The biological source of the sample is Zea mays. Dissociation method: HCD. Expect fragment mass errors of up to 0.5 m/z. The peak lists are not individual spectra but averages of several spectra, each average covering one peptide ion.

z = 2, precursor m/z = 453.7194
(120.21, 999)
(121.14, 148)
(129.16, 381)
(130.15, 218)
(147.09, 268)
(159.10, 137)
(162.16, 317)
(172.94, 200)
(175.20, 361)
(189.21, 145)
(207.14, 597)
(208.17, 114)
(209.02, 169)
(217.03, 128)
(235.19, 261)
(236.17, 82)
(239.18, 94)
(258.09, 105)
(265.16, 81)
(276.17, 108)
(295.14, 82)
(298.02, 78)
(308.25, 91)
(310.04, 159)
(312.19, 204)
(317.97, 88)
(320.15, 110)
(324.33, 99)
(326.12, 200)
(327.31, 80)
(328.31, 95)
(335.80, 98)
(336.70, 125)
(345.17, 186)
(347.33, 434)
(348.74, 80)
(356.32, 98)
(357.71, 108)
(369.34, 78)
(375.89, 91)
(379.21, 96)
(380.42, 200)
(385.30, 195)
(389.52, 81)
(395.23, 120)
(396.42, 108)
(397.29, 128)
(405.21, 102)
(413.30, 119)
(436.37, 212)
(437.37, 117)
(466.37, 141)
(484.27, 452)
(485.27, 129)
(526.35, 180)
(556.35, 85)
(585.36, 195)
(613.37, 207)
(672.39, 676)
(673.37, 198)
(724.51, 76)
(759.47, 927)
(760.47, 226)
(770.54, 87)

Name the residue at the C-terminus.
That is lysine (K).

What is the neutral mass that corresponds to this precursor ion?
Using (m/z − 1.00728) × 2, the mass is 905.424 Da.

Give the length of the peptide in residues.
The peptide has 8 residues.

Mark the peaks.
759.47 (y7+) | 672.39 (y6+) | 207.14 (a2+) | 484.27 (y4+) | 347.33 (y3+) | 129.16 (y1-H2O+) | 147.09 (y1+) | 235.19 (b2+) | 613.37 (b6-H2O+) | 380.42 (y7++) | 673.37 (y6+ isotope) | 585.36 (y5+) | 485.27 (y4+ isotope) | 336.70 (y6++) | 276.17 (y2+) | 405.21 (b4-H2O+)

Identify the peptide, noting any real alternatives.
- FSSTHAEK	almost certain

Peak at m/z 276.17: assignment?
m/z 276.17 is y2+: the last 2 residues (EK), charge 1+.